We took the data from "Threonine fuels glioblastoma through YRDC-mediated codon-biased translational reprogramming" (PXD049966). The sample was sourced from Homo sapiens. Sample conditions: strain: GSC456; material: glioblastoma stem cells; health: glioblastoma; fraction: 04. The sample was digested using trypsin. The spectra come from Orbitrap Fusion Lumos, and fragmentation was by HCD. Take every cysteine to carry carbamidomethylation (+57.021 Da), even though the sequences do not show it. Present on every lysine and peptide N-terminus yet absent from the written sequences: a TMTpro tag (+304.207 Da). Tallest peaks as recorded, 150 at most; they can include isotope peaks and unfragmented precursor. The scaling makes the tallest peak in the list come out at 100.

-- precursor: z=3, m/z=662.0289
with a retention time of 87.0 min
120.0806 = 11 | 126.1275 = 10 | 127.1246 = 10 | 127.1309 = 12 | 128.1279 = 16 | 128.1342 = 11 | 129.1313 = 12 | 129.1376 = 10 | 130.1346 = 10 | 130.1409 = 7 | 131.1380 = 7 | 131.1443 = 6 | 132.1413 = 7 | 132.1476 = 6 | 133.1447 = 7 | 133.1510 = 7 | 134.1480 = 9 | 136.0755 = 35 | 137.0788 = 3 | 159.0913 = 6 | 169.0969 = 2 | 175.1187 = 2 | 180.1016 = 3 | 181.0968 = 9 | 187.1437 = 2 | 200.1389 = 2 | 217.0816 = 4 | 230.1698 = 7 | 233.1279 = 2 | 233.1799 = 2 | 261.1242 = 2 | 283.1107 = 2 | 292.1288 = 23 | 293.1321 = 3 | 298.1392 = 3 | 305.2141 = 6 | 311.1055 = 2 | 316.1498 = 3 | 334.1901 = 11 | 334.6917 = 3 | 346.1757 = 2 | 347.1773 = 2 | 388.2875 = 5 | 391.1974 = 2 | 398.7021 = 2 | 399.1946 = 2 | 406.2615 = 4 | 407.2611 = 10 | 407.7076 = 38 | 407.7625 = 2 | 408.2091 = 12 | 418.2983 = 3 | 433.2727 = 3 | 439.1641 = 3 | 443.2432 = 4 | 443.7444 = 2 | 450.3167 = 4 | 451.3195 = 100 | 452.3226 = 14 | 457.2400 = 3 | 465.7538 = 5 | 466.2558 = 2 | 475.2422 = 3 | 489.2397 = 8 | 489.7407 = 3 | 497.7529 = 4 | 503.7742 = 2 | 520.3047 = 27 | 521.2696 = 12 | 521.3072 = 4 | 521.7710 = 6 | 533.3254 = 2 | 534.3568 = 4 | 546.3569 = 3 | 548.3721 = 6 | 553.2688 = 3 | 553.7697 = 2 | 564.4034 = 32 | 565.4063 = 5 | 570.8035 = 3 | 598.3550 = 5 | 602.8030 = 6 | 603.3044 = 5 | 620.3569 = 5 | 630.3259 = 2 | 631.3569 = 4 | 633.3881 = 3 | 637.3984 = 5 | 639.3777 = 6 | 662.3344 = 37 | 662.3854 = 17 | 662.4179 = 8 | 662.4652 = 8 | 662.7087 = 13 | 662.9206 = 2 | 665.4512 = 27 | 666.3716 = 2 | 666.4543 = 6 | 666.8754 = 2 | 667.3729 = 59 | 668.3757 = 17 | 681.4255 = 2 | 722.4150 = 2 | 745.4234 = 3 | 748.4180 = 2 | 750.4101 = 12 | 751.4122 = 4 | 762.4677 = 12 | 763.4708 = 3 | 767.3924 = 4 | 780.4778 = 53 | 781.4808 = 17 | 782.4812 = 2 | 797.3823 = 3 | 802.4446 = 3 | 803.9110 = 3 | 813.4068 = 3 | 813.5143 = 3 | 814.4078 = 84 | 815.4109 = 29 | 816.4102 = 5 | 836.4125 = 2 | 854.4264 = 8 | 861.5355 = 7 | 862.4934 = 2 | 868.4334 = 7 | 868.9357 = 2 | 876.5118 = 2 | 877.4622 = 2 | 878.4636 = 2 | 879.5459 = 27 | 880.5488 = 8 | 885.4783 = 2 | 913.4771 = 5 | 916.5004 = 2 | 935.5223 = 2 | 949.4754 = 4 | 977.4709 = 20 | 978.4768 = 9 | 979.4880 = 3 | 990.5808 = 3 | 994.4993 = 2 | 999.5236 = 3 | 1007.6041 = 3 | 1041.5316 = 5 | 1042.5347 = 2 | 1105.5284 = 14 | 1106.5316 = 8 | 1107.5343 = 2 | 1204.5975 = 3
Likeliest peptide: TNFM[Oxidation]YQVDTLK
ID confidence: confident
Modified residues: oxidation on M4 | Theoretical neutral mass: 1983.0632 Da | Mass error: +0.8 ppm | Bond coverage: 10 of 10 | Source protein: Leucine-rich repeat flightless-interacting protein 1 (LRRFIP1, Q32MZ4) | Location: 186-196 | Neutral mass: 1983.065 Da | Order not shown by the fragments: none
Peak labels: y1 451.32, y2 564.40, y3 665.45, y4 780.48, y5 879.55, y6 1007.60, b1 406.26, b2 520.30, b3 667.37, b4 814.41, b5 977.47, b6 1105.53, b7 1204.60, y4-18 762.47, y5-18 861.54, y6-17 990.58, b4-64 750.41, b4-17 797.38, b5-64 913.48, b6-64 1041.53, a3 639.38, a5 949.48, int. DT 217.08, int. M[Oxidation]Y-28 283.11, int. YQ 292.13, int. VDT-18 298.14, int. M[Oxidation]Y 311.11, int. VDT 316.15, int. YQV 391.20, int. M[Oxidation]YQ 439.16, imm F 120.08, imm Y 136.08, intact tag 305.21, reporter 126.13, reporter 127.12, reporter 127.13, reporter 128.13, reporter 128.13, reporter 129.13, reporter 129.14, reporter 130.13, reporter 130.14, reporter 131.14, reporter 131.14, reporter 132.14, reporter 132.15, reporter 133.14, reporter 133.15, reporter 134.15, imm Y isotope 137.08, int. YQ isotope 293.13, y1 isotope 452.32, b2 isotope 521.31, y2 isotope 565.41, y3 isotope 666.45, b3 isotope 668.38, b4-64 isotope 751.41, y4-18 isotope 763.47, y4 isotope 781.48, y4 2nd isotope 782.48, b4 isotope 815.41, b4 2nd isotope 816.41, y5 isotope 880.55, b5 isotope 978.48, b5 2nd isotope 979.49, b6-64 isotope 1042.53, b6 isotope 1106.53, b6 2nd isotope 1107.53